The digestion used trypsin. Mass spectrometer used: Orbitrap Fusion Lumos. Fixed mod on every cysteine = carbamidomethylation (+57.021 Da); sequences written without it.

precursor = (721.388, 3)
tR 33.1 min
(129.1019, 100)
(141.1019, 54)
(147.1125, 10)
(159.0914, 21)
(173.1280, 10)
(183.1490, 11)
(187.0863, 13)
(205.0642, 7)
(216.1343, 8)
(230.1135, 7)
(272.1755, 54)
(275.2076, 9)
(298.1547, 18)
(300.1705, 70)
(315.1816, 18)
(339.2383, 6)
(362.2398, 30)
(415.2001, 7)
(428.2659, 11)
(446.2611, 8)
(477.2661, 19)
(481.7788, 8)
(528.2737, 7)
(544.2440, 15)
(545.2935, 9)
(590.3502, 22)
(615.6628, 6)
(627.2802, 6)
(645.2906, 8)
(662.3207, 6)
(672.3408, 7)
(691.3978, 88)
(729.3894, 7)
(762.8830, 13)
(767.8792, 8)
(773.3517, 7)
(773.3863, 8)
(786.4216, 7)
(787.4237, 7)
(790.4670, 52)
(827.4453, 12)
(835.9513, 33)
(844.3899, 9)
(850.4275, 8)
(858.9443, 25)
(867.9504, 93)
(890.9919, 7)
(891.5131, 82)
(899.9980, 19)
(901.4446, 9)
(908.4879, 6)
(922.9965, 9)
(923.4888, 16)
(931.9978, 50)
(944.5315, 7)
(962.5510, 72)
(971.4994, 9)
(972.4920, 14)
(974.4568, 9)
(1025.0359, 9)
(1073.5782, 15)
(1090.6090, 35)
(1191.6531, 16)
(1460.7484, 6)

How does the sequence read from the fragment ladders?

Given a precursor m/z of 721.388 and a charge of 3+, the neutral mass equals 2161.142 Da.

The y series goes from the C-terminus, and its starting value is water plus a proton (19.018):
y1 147.1125: +128.0947 = K
y2 275.2076: +128.0951 = K
y3 362.2398: +87.0322 = S
y4 477.2661: +115.0263 = D
y5 590.3502: +113.0841 = L/I
y6 691.3978: +101.0476 = T
y7 790.4670: +99.0692 = V
y8 891.5131: +101.0461 = T
y9 962.5510: +71.0379 = A
y10 1090.6090: +128.0580 = Q
y11 1191.6531: +101.0441 = T
From the last y ion to the intact peptide (MH+): 970.50 = a gap that this step does not resolve

b ladder, starting at 1.007 for a proton, read from the N-terminus:
b2 300.1705: +299.1632 = tentatively L/I + W, order unknown
b3 428.2659: +128.0954 = K
b ion 971.4994: +543.2335 = a gap that this step does not resolve

Together the steps give (299.1632 Da)K(543.2335 Da)TQATVTLDSKK, with each open stretch written as its mass. I and L are not distinguished.

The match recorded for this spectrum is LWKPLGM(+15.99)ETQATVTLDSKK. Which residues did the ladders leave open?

LW weighs 299.163, for the gap of 299.1632.
PLGM(+15.99)E weighs 543.236, for the gap of 543.2335.
Calculated mass 2161.145 Da; observed 2161.142 Da.

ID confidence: confident, 99%
Fragment assignments:
m/z 147.1125: y1
m/z 275.2076: y2
m/z 362.2398: y3
m/z 477.2661: y4
m/z 590.3502: y5
m/z 691.3978: y6
m/z 790.4670: y7
m/z 891.5131: y8
m/z 446.2611: y8++
m/z 962.5510: y9
m/z 481.7788: y9++
m/z 1090.6090: y10
m/z 1191.6531: y11
m/z 762.8830: y14++
m/z 867.9504: y16++
m/z 931.9978: y17++
m/z 1025.0359: y18++
m/z 300.1705: b2
m/z 428.2659: b3
m/z 971.4994: b8
m/z 129.1019: y1-H2O
m/z 944.5315: y9-H2O
m/z 1073.5782: y10-NH3
m/z 1460.7484: y14-CH4SO
m/z 835.9513: y16-CH4SO++
m/z 858.9443: y16-H2O++
m/z 899.9980: y17-CH4SO++
m/z 922.9965: y17-H2O++
m/z 923.4888: y17-NH3++
m/z 272.1755: a2
m/z 205.0642: int. GM(+15.99)
m/z 216.1343: int. SK
m/z 230.1135: int. TQ
m/z 315.1816: int. WK
m/z 339.2383: int. KPL
m/z 415.2001: int. PLGM(+15.99)
m/z 544.2440: int. PLGM(+15.99)E
m/z 645.2906: int. PLGM(+15.99)ET
m/z 159.0914: immonium W